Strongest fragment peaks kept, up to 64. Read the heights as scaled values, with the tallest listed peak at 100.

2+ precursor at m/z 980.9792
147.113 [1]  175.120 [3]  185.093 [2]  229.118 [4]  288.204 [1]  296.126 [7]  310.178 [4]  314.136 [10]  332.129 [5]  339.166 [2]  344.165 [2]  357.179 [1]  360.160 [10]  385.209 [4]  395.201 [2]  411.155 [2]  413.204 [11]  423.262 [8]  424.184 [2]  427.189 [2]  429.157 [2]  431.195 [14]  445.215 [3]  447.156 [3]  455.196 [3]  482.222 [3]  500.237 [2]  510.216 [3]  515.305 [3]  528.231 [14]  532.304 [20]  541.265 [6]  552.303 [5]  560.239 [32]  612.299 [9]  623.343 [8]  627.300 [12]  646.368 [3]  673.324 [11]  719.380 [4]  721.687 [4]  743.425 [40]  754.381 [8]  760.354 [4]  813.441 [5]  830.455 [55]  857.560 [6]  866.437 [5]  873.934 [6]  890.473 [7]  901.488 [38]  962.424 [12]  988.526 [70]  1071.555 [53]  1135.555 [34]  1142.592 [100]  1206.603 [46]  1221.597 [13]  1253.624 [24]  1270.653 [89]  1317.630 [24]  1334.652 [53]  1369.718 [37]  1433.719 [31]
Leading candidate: VDPSEVQAM[Oxidation]SASPNPFLR
Probability: 99%
Mods: oxidation on M9
Formula: C84H133N23O29S
Precursor mass error: +4.0 ppm
Intensity explained: 77%
Cleavages seen: 12 of 17
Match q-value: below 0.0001
Source protein: Coatomer epsilon subunit protein (BN1205_104190, B9QJQ8)
Residues: 58-75
Protein's organism: Toxoplasma gondii
Stretches of unproven order: V1-D2, P3-E5, N14-F16
Peak assignments:
147.113 [1](unassigned)  175.120 [3](y1)  185.093 [2](int. PS)  229.118 [4](int. EV)  288.204 [1](y2)  296.126 [7](int. PSE-H2O)  310.178 [4](unassigned)  314.136 [10](int. PSE)  332.129 [5](unassigned)  339.166 [2](int. EVQ-H2O)  344.165 [2](unassigned)  357.179 [1](int. EVQ)  360.160 [10](unassigned)  385.209 [4](unassigned)  395.201 [2](unassigned)  411.155 [2](unassigned)  413.204 [11](int. PSEV)  423.262 [8](unassigned)  424.184 [2](unassigned)  427.189 [2](unassigned)  429.157 [2](unassigned)  431.195 [14](unassigned)  445.215 [3](unassigned)  447.156 [3](unassigned)  455.196 [3](unassigned)  482.222 [3](unassigned)  500.237 [2](a5)  510.216 [3](b5-H2O)  515.305 [3](y4-NH3)  528.231 [14](b5)  532.304 [20](unassigned)  541.265 [6](int. PSEVQ)  552.303 [5](unassigned)  560.239 [32](unassigned)  612.299 [9](int. PSEVQA)  623.343 [8](unassigned)  627.300 [12](b6)  646.368 [3](y5)  673.324 [11](unassigned)  719.380 [4](unassigned)  721.687 [4](unassigned)  743.425 [40](y6)  754.381 [8](unassigned)  760.354 [4](unassigned)  813.441 [5](y7-NH3)  830.455 [55](y7)  857.560 [6](unassigned)  866.437 [5](unassigned)  873.934 [6](y16++)  890.473 [7](unassigned)  901.488 [38](y8)  962.424 [12](unassigned)  988.526 [70](y9)  1071.555 [53](y10-CH4SO)  1135.555 [34](y10)  1142.592 [100](y11-CH4SO)  1206.603 [46](y11)  1221.597 [13](unassigned)  1253.624 [24](unassigned)  1270.653 [89](y12-CH4SO)  1317.630 [24](y12-NH3)  1334.652 [53](y12)  1369.718 [37](y13-CH4SO)  1433.719 [31](y13)

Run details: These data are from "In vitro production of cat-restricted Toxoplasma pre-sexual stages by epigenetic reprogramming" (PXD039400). The study's record names Homo sapiens and Toxoplasma gondii RH. Sample details: strain: RH AP2XII-1 mAID / AP2XI-2 mAID; material: infected human foreskin fibroblast cells; genotype: AP2XII-1 and AP2XI-2 conditional double knockdown (auxin-inducible degron); treatment: indole-3-acetic acid (AP2 depletion); time: 48 h; medium: DMEM with 10% fetal bovine serum. Digestion protease: trypsin. The spectra were recorded on Q Exactive HF.